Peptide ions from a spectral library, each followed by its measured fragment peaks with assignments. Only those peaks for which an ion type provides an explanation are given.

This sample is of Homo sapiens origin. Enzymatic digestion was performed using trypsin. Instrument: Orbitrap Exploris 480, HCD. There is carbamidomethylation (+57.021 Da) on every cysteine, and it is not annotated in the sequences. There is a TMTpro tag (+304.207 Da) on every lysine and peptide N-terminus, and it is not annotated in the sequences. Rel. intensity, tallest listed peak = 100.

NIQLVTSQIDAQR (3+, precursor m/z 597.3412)
158.092	7	y1-NH3
175.119	38	y1
183.113	7	internal-VT-H2O
200.103	7	internal-AQ
201.123	8	internal-VT
216.098	11	internal-SQ
242.150	11	internal-IQ
286.151	6	y2-NH3
305.215	24	tag ion
374.215	39	y3
419.257	100	b1
489.242	20	y4
504.345	11	a2
532.342	51	b2
602.326	21	y5
632.402	10	a3
660.400	96	b3
713.357	9	y6-NH3
730.384	8	y6
773.485	33	b4
817.417	19	y7
918.464	43	y8
1017.531	11	y9
Probability correct: 0.99

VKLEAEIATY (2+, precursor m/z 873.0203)
136.076	5	immonium Y
145.097	3	internal-AT-CO
173.092	5	internal-AT
182.081	8	y1
265.118	2	y2-H2O
283.129	10	y2
305.214	11	tag ion
336.155	2	y3-H2O
376.288	6	a1
404.283	15	b1
575.378	21	b5++
639.899	100	b6++
675.437	3	internal-KLE
696.442	22	b7++
731.960	13	b8++
773.477	3	b9-H2O++
836.585	3	b2
949.668	2	b3
1078.714	4	b4
1149.750	3	b5
1278.792	9	b6
Probability correct: 0.99

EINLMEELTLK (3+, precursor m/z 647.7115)
187.144	9	internal-LT-CO
197.128	7	internal-LT-H2O
215.139	10	internal-LT
228.134	3	internal-IN
233.095	3	internal-ME-CO
241.082	8	internal-EE-H2O
259.092	13	internal-EE
261.090	14	internal-ME
305.214	19	tag ion
390.132	5	internal-MEE
406.262	5	a1
434.257	32	b1
451.320	91	y1
519.347	3	a2
547.341	22	b2
564.404	37	y2
633.389	5	a3
661.384	100	b3
665.452	32	y3
746.473	15	a4
774.468	80	b4
778.536	6	y4
877.514	4	a5
905.508	20	b5
1034.551	13	b6
1163.592	9	b7
Probability correct: 0.99

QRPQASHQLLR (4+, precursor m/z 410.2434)
110.071	100	immonium H
112.087	9	immonium R-NH3
158.092	11	y1-NH3
175.119	45	y1
226.118	3	internal-PQ
271.176	6	y2-NH3
288.203	11	y2
295.190	3	b2++
305.214	13	tag ion
401.287	15	y3
407.746	3	b4++
433.273	4	b1
443.263	4	b5++
477.776	4	b6-H2O++
486.780	12	b6++
511.334	3	y4-H2O
512.319	10	y4-NH3
529.345	17	y4
555.311	5	b7++
572.348	3	b2-NH3
666.401	7	y5
Probability correct: 0.99

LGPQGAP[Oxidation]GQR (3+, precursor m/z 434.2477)
112.087	6	immonium R-NH3
155.081	5	internal-GP
158.092	7	y1-NH3
171.076	4	internal-P[Oxidation]G
175.119	32	y1
186.087	3	internal-QG
226.118	10	internal-PQ
237.127	15	y4++
283.140	4	internal-GPQ
286.151	4	y2-NH3
299.135	8	internal-P[Oxidation]GQ
303.177	3	y2
305.214	17	tag ion
360.199	9	y3
390.303	11	a1
418.298	26	b1
456.220	15	y4-NH3
473.246	40	y4
475.319	100	b2
544.284	5	y5
601.305	28	y6
712.337	13	y7-NH3
729.364	5	y7
757.453	3	b5
Probability correct: 0.90